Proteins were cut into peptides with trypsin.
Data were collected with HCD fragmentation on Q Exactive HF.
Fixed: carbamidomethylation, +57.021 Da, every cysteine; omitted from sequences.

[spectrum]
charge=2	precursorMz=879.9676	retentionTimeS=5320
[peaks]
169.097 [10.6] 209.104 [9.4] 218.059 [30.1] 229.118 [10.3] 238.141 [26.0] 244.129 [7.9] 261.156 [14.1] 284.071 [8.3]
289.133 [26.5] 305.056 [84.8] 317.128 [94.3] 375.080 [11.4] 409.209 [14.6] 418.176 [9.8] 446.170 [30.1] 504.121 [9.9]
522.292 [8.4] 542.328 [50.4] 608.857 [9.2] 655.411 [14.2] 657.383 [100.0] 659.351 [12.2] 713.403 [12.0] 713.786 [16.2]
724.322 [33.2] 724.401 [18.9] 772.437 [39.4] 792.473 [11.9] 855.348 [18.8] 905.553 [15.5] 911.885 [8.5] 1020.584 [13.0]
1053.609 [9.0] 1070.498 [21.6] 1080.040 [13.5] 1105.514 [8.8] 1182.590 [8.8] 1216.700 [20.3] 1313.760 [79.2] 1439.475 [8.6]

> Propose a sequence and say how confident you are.
* CGVEPPVDIHLPALNK	confident, 99%

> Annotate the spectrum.
261.156 -> y2, 542.328 -> y5, 655.411 -> y6, 792.473 -> y7, 905.553 -> y8, 1020.584 -> y9, 1216.700 -> y11, 608.857 -> y11^2, 1313.760 -> y12, 657.383 -> y12^2, 218.059 -> b2, 317.128 -> b3, 446.170 -> b4, 244.129 -> y2-NH3, 289.133 -> a3, 418.176 -> a4, 169.097 -> PA internal, 229.118 -> VE internal, 409.209 -> PPVD internal, 522.292 -> PPVDI internal, 659.351 -> PPVDIH internal

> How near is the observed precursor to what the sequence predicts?
The expected m/z is 879.9640, making the error +4.1 ppm.

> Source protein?
Alpha-1B-glycoprotein (A1bg, Q19LI2), residues 98 to 113.